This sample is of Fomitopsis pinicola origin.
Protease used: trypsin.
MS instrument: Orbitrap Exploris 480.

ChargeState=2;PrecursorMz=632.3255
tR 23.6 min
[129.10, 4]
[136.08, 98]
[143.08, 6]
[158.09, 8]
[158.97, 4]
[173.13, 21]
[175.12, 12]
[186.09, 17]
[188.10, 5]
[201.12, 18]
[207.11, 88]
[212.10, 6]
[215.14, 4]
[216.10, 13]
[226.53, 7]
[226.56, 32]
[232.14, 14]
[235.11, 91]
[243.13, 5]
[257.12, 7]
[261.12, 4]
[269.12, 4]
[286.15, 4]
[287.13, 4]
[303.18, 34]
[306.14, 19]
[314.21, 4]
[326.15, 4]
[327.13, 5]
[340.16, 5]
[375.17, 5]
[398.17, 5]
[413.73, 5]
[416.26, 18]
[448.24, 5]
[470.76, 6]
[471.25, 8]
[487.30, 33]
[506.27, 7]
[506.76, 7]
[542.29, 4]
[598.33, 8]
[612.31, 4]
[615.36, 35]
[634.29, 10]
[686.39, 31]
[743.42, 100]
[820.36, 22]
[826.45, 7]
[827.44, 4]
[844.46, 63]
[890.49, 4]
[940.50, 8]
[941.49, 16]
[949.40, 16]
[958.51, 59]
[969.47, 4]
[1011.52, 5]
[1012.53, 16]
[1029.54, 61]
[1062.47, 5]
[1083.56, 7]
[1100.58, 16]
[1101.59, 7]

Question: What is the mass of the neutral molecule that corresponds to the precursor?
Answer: Taking the proton mass 1.00728 off the m/z and then multiplying by 2 gives 1262.636 Da.

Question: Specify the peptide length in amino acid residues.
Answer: Length: 13 residues.

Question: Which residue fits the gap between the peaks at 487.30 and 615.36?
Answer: The difference is 128.06, which corresponds to glutamine (Q), residue mass 128.06.

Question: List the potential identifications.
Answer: {"YAANTGAQAIAGR": "99%"}

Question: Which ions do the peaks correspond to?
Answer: 175.12 -> y1, 232.14 -> y2, 303.18 -> y3, 416.26 -> y4, 487.30 -> y5, 615.36 -> y6, 686.39 -> y7, 743.42 -> y8, 844.46 -> y9, 958.51 -> y10, 1029.54 -> y11, 1100.58 -> y12, 235.11 -> b2, 306.14 -> b3, 158.09 -> y1-NH3, 286.15 -> y3-NH3, 598.33 -> y6-NH3, 826.45 -> y9-H2O, 827.44 -> y9-NH3, 413.73 -> y9-H2O 2+, 940.50 -> y10-H2O, 941.49 -> y10-NH3, 470.76 -> y10-H2O 2+, 1012.53 -> y11-NH3, 506.27 -> y11-H2O 2+, 506.76 -> y11-NH3 2+, 1083.56 -> y12-NH3, 207.11 -> a2, 143.08 -> AA internal, 186.09 -> AN internal, 188.10 -> NT-CO internal, 216.10 -> NT internal, 257.12 -> AAN internal, 269.12 -> ANT-H2O internal, 287.13 -> ANT internal, 136.08 -> immonium Y
Probable second peptide in the scan: SLLEGEGSSGGGGR (2+), giving 201.12 -> b2, 314.21 -> b3, 634.29 -> y8, 820.36 -> y10, 949.40 -> y11, 1062.47 -> y12